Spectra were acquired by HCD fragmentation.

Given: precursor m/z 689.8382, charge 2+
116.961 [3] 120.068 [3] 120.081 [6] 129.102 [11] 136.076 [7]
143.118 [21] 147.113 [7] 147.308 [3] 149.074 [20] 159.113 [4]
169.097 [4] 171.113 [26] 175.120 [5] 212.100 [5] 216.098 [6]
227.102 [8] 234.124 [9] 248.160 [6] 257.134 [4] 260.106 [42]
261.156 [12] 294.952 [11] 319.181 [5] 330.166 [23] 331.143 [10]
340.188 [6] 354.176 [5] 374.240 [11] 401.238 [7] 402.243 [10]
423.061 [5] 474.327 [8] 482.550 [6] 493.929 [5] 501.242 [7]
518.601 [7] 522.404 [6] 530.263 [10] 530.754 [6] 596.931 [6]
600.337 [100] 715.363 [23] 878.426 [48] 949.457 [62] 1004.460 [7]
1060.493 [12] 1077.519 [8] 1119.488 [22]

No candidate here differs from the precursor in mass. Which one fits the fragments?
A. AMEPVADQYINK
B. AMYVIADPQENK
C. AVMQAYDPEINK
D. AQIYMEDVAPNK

C

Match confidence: high, 99%
Ions assigned:
* 129.102 = y1-H2O+
* 136.076 = imm. Y
* 143.118 = a2+
* 147.113 = y1+
* 171.113 = b2+
* 227.102 = int. PE
* 260.106 = int. MQ
* 261.156 = y2+
* 331.143 = int. MQA
* 340.188 = int. PEI
* 374.240 = y3+
* 501.242 = b5+
* 530.263 = y9-H2O++
* 530.754 = y9-NH3++
* 600.337 = y5+
* 715.363 = y6+
* 878.426 = y7+
* 949.457 = y8+
* 1060.493 = y9-NH3+
* 1077.519 = y9+